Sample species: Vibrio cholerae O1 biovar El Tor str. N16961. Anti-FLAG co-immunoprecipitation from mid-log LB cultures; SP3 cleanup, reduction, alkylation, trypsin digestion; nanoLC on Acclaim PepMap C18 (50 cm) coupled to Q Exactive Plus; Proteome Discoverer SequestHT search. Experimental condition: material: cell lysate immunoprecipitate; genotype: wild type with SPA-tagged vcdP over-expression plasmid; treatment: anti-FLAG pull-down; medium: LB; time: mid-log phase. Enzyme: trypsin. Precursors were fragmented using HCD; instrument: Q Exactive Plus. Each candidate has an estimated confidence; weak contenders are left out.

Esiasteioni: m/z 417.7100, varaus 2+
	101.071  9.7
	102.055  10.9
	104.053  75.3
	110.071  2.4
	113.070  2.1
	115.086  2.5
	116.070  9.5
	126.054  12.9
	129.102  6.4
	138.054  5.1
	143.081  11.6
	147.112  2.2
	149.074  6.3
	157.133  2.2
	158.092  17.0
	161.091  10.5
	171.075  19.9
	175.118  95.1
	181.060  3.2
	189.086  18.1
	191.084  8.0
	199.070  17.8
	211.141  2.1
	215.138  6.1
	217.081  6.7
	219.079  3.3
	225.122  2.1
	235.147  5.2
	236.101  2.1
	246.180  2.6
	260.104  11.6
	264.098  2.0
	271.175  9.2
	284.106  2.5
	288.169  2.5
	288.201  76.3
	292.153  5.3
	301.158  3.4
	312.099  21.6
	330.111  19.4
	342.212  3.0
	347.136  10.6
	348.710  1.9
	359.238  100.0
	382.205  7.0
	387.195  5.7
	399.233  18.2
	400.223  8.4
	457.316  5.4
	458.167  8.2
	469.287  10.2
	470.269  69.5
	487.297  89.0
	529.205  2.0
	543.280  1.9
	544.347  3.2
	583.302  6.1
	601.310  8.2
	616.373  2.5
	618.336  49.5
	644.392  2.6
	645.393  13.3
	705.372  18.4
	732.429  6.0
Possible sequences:
1) ESMQALR (prob. 99%)
Modified residues: none
Elemental formula: C33H59N11O12S
Monoisotopic mass: 833.4065 Da
Intensity explained: 76%
Backbone bonds with an ion: 6 of 6
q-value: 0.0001
From protein: HTH-type transcriptional repressor AllR (VC_A0029, Q9KND6)
Residues: 122-128
Organism: Vibrio cholerae
Measured neutral mass: 833.405 Da
Fragment annotation: 101.071 -> immonium Q, 102.055 -> a(1), 104.053 -> immonium M, 158.092 -> y(1)-NH3, 175.118 -> y(1), 189.086 -> a(2), 191.084 -> internal-SM-CO, 199.070 -> b(2)-H2O, 217.081 -> b(2), 219.079 -> internal-SM, 260.104 -> internal-MQ, 271.175 -> y(2)-NH3, 288.201 -> y(2), 301.158 -> y(5)-NH3++, 330.111 -> b(3)-H2O, 342.212 -> y(3)-NH3, 347.136 -> internal-SMQ, 359.238 -> y(3), 458.167 -> b(4)-H2O, 469.287 -> y(4)-H2O, 470.269 -> y(4)-NH3, 487.297 -> y(4), 529.205 -> b(5)-H2O, 601.310 -> y(5)-NH3, 618.336 -> y(5), 705.372 -> y(6)